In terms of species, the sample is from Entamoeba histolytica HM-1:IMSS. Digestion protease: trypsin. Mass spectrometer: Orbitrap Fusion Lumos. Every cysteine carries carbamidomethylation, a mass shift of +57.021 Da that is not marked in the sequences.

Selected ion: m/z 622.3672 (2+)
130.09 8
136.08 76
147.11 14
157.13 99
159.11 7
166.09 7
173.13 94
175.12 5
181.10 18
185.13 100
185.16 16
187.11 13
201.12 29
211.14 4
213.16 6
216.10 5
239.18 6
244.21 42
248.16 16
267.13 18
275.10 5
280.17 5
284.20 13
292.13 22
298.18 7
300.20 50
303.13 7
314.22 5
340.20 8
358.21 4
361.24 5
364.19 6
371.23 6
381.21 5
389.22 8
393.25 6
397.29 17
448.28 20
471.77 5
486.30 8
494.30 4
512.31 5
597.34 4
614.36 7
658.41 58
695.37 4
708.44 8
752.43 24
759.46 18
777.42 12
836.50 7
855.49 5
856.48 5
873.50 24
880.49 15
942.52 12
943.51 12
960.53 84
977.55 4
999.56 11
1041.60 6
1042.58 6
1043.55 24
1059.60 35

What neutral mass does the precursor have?
Subtract 1.00728 from the m/z and multiply the result by 2: 1242.720 Da.

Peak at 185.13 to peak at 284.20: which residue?
Spacing 99.07 -> valine (V), residue mass 99.07.

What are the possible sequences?
ALVSNTPISITK
Certainty: 99%
Runners-up: none in contention

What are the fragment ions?
130.09 (y1-NH3) | 147.11 (y1) | 157.13 (a2) | 159.11 (internal-VS-CO) | 173.13 (internal-IS-CO) | 185.13 (b2) | 185.16 (internal-LV-CO) | 187.11 (internal-VS) | 201.12 (internal-IS) | 211.14 (internal-PI) | 213.16 (internal-LV) | 216.10 (internal-NT) | 248.16 (y2) | 280.17 (internal-PIS-H2O) | 284.20 (b3) | 298.18 (internal-PIS) | 303.13 (internal-SNT) | 361.24 (y3) | 371.23 (b4) | 448.28 (y4) | 471.77 (y9-H2O²⁺) | 512.31 (internal-PISIT) | 658.41 (y6) | 759.46 (y7) | 855.49 (y8-H2O) | 856.48 (y8-NH3) | 873.50 (y8) | 942.52 (y9-H2O) | 943.51 (y9-NH3) | 960.53 (y9) | 1041.60 (y10-H2O) | 1042.58 (y10-NH3) | 1059.60 (y10)

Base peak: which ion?
The peak at m/z 185.13 is b2: the first 2 residues (AL), charge 1+.

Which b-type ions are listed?
b2, b3 and b4.

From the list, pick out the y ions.
y1, y2, y3, y4, y6, y7, y8, y9 and y10.

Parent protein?
Rhodanese domain-containing protein (EHI_177300, C4LY34), residues 248 to 259.